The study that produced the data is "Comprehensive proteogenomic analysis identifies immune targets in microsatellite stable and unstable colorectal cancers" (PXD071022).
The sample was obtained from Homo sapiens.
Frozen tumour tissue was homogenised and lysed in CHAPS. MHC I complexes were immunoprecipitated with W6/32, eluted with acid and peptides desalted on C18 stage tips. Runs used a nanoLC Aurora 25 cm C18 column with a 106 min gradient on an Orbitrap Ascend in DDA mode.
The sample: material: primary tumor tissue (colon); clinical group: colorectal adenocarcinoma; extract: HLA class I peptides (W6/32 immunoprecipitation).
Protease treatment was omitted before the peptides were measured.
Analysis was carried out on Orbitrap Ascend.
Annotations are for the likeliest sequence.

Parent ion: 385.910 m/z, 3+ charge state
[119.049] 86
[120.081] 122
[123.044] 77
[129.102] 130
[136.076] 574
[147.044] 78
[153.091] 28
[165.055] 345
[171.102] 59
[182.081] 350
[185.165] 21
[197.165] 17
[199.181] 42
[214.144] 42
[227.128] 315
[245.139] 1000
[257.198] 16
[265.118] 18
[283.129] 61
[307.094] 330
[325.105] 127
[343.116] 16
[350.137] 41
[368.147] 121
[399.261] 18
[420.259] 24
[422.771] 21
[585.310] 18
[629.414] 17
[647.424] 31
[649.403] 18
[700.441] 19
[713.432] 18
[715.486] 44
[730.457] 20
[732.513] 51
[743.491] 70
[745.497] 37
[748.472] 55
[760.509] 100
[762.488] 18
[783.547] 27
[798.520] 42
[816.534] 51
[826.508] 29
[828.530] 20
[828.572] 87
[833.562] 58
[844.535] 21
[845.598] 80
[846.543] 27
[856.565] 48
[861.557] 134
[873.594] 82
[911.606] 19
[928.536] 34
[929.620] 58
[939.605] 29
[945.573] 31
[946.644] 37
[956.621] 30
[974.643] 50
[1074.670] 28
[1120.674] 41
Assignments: b2++ at 129.102, immonium Y at 136.076, y1+ at 182.081, b2+ at 257.198, y2-H2O+ at 265.118, y2+ at 283.129, b3+ at 420.259, b5-H2O+ at 629.414, b5+ at 647.424, a6+ at 732.513, b6+ at 760.509, a7+ at 845.598, b7-NH3+ at 856.565, b7+ at 873.594, a8+ at 946.644, b8+ at 974.643
Top candidate: KKYKVLLTY
Chance of being right: 0.99
Formula: C57H94N12O13
Theoretical neutral mass: 1154.7063 Da
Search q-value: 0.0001
Taxon: Homo sapiens
Observed mass: 1154.708 Da
Order taken from the database: K4-V5